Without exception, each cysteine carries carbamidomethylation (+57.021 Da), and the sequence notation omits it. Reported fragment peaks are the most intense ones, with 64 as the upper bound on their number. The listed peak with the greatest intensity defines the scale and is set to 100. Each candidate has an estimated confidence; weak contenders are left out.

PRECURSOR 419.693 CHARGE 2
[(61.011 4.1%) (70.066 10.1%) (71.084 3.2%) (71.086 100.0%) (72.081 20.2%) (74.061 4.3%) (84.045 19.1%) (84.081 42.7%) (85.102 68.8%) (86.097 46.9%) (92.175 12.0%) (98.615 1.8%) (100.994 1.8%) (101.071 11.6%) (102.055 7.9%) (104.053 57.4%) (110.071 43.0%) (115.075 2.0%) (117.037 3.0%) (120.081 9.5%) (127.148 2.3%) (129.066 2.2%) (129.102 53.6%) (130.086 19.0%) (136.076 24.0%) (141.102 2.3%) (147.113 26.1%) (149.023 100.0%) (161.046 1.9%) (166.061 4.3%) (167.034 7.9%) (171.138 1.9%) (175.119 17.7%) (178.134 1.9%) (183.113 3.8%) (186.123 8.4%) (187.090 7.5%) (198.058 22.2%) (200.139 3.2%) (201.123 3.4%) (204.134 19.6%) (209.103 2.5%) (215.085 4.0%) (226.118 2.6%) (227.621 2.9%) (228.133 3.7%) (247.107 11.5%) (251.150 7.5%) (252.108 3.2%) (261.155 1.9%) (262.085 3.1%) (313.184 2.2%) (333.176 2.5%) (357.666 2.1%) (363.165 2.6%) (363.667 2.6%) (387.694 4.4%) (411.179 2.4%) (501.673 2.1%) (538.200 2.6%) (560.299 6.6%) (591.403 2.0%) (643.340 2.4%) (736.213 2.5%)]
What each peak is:
- 147.113: y1 +K
- 204.134: y2 +G
- 333.176: y3 +E
- 560.299: y5 +NL
- 129.102: y1-H2O
- 130.086: y1-NH3
- 186.123: y2-H2O
- 215.085: b2-CH4SO
- 387.694: p-CH4SO²⁺
- 411.179: p-NH3²⁺
- 84.045: E-H2O immonium
- 84.081: K-NH3 immonium
- 86.097: L/I immonium
- 102.055: E immonium
- 104.053: M immonium
Match: M(+15.99)MNLEGK
Certainty: 0.70
Next best: MM(+15.99)NLEGK (prob. 0.30)
These differ only in where the modification sits.
From protein: 3-oxoacyl-[acyl-carrier-protein] reductase (fabG, B6EJ00) | Neutral mass: 837.371 Da

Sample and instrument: The biological material was derived from Aliivibrio salmonicida LFI1238. Digestion: trypsin. The spectra come from Q Exactive, and fragmentation was by HCD.